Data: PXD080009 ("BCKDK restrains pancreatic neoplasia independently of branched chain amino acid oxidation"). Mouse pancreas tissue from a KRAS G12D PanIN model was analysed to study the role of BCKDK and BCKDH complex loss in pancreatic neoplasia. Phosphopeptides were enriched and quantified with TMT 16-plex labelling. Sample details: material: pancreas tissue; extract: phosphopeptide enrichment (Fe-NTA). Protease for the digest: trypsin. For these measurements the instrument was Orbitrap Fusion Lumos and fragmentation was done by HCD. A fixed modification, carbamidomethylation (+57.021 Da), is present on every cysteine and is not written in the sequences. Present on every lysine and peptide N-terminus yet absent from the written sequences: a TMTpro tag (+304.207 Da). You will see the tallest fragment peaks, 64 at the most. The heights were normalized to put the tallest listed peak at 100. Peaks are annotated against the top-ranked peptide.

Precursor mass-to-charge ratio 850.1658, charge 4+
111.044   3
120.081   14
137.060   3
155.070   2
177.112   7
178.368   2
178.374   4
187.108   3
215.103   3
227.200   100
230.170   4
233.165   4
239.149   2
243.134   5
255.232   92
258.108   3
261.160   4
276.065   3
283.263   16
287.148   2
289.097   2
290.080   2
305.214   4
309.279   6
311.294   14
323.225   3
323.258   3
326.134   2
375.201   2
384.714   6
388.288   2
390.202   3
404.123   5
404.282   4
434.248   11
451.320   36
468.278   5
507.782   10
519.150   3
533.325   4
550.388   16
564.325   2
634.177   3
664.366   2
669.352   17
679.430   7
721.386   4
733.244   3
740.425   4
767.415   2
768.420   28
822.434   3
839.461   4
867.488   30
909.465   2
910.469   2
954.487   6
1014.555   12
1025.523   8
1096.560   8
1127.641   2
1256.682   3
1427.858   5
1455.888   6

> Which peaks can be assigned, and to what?
451.32 is y1; 550.39 is y2; 679.43 is y3; 839.46 is y4; 954.49 is y5; 1025.52 is y6; 1096.56 is y7; 468.28 is b1; 669.35 is b3; 768.42 is b4; 867.49 is b5; 1014.56 is b6; 1127.64 is b7; 1256.68 is b8; 822.43 is y4-NH3; 740.43 is a4; 258.11 is int. AAD; 390.20 is int. FLE; 404.12 is int. DCQ; 519.15 is int. DDCQ; 120.08 is Imm-F; 305.21 is tag ion

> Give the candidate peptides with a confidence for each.
YSNVVFLEVDVDDCQDVAADCEVK (0.99)

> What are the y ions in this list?
y1, y2, y3, y4, y5, y6 and y7.